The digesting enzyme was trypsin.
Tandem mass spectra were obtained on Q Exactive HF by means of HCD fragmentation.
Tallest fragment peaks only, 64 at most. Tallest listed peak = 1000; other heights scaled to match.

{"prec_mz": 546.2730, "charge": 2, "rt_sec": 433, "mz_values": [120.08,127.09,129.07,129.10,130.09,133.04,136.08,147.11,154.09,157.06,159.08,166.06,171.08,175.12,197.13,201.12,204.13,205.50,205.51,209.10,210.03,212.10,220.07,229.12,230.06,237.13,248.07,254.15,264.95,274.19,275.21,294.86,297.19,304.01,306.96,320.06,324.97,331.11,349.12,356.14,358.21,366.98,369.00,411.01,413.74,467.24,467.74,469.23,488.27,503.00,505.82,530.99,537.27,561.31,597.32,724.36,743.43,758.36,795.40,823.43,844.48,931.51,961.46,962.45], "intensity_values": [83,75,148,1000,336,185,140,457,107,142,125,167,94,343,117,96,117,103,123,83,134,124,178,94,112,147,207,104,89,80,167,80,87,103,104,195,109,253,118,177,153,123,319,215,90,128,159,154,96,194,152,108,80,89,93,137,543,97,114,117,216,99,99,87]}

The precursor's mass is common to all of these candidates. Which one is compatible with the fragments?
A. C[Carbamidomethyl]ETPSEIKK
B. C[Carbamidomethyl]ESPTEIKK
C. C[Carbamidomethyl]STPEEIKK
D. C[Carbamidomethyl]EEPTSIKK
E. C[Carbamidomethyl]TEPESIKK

Candidate C. b and y ions with a match: 3 for A, 3 for B, 7 for C, 3 for D and 3 for E.

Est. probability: 0.99
Identified fragments: 129.10 = y1-H2O, 743.43 = y6, 147.11 = y1, 130.09 = y1-NH3, 331.11 = b3-H2O, 844.48 = y7, 248.07 = b2, 133.04 = a1, 220.07 = a2, 356.14 = internal PEE, 275.21 = y2, 469.23 = internal PEEI, 349.12 = b3, 230.06 = b2-H2O, 931.51 = y8, 597.32 = internal PEEIK, 413.74 = y7-H2O²⁺, 537.27 = p-H2O²⁺